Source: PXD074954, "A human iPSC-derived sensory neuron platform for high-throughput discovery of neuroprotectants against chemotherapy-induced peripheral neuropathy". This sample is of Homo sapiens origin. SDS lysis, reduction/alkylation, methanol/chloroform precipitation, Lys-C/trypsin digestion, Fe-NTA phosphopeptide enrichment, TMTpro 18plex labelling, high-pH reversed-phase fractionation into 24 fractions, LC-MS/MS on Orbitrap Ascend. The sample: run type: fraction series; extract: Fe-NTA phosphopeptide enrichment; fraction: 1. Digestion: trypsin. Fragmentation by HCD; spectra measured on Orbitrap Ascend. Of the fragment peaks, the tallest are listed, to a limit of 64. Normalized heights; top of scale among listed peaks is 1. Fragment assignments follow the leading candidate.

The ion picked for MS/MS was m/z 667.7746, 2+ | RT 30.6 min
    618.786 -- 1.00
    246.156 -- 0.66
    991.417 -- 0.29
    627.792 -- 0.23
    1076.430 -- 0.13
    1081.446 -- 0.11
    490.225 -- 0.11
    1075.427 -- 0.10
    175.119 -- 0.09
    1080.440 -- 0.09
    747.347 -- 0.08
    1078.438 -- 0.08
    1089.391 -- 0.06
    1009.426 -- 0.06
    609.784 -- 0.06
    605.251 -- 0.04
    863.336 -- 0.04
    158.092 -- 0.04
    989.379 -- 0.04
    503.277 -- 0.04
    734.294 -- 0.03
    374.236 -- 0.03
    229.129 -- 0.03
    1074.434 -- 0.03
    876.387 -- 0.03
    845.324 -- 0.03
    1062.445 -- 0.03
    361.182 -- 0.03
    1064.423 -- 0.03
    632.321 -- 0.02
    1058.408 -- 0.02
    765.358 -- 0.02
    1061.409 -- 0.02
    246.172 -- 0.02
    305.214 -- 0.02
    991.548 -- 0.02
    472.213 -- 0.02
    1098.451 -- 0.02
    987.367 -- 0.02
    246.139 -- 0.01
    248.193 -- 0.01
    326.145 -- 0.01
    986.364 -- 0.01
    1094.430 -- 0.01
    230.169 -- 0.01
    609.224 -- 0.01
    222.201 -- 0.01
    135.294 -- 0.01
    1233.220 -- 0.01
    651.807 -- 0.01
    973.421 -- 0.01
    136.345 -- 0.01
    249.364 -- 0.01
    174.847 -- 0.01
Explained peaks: 175.12 is y1 +R; 246.16 is y2 +A; 361.18 is y3 +D; 490.23 is y4 +E; 605.25 is y5 +D; 734.29 is y6 +E; 863.34 is y7 +E; 472.21 is b1 +[TMTpro]-S[Phospho]; 845.32 is b4 +EED; 1089.39 is b6 +ED; 158.09 is y1-NH3; 229.13 is y2-NH3; 503.28 is b2-H3PO4; 632.32 is b3-H3PO4; 747.35 is b4-H3PO4; 876.39 is b5-H3PO4; 991.42 is b6-H3PO4; 1062.45 is b7-H3PO4; 618.79 is precursor-H3PO4 2+; 305.21 is tag ion
Leading candidate: [TMTpro]-S[Phospho]EEDEDAR
Reliability: very strong, 99%
Modified residues: a TMTpro tag on the N-terminus and phosphorylation on S1
Explained intensity: 67%
Species: Homo sapiens
Neutral mass: 1333.535 Da
Termini: one end was not made by the enzyme